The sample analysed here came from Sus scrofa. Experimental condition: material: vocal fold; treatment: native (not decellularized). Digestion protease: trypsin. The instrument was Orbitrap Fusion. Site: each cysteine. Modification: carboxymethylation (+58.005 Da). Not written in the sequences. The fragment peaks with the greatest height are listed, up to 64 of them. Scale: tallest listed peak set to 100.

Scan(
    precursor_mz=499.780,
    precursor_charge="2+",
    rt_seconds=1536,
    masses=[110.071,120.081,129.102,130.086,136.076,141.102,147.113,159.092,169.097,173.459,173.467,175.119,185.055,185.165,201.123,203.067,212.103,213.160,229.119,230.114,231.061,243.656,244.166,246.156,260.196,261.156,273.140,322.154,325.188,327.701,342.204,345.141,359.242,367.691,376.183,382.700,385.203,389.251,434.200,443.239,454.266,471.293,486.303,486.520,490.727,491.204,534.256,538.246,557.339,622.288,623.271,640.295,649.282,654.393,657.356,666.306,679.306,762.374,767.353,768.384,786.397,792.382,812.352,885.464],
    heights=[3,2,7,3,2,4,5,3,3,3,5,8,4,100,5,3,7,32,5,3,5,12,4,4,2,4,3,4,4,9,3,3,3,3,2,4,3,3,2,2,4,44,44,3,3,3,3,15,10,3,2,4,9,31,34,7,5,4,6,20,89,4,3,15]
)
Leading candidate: IVEGEPNLK (confidence 0.99)
Mods: none
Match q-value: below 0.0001
Measured neutral mass: 997.545 Da
Order not shown by the fragments: G4-E5, P6-N7
Peak labels:
185.165: a2
786.397: y7
471.293: y4
657.356: y6
213.160: b2
768.384: y7-18
885.464: y8
212.103: internal PN
129.102: y1-18
201.123: internal VE-28
147.113: y1
229.119: internal VE
454.266: y4-17
325.188: internal PNL
342.204: b3
130.086: y1-17
443.239: y8^2
260.196: y2